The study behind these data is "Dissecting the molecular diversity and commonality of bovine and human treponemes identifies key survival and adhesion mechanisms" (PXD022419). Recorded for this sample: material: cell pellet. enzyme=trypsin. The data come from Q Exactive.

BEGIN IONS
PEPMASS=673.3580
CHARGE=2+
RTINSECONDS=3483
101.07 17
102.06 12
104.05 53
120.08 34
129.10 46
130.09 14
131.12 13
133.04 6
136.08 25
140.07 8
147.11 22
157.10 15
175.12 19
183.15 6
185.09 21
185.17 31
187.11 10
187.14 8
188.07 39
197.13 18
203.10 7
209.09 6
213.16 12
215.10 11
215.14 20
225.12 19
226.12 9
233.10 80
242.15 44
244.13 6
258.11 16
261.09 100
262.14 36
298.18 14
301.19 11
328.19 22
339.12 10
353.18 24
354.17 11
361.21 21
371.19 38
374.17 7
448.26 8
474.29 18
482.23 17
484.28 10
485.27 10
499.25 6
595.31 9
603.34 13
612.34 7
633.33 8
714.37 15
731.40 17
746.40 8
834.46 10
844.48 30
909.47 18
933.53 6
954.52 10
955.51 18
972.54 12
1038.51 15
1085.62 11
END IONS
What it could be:
1. MEIQLQELVDK - 99%
Monoisotopic mass: 1344.6959 Da
Explained intensity: 51%
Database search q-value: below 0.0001
From protein: V-type ATP synthase subunit E (atpE, A0A0B7GQ60)
Precursor neutral mass: 1344.701 Da
Order taken from the database: M1-E2
Peak assignments:
mz,ion
147.11,y1
262.14,y2
361.21,y3
474.29,y4
603.34,y5
731.40,y6
844.48,y7
972.54,y8
1085.62,y9
261.09,b2
374.17,b3
129.10,y1-H2O
130.09,y1-NH3
244.13,y2-H2O
714.37,y6-NH3
954.52,y8-H2O
955.51,y8-NH3
233.10,a2
353.18,internal EIQ-H2O
371.19,internal EIQ
499.25,internal QLQE
101.07,imm. Q
102.06,imm. E
104.05,imm. M
Likely co-fragmented peptide: VIDVIAENKEYLTELDR/3 at m/z 674.03, with y1 175.12, b2 213.16, b3 328.19, y6 746.40, y7 909.47, y8 1038.51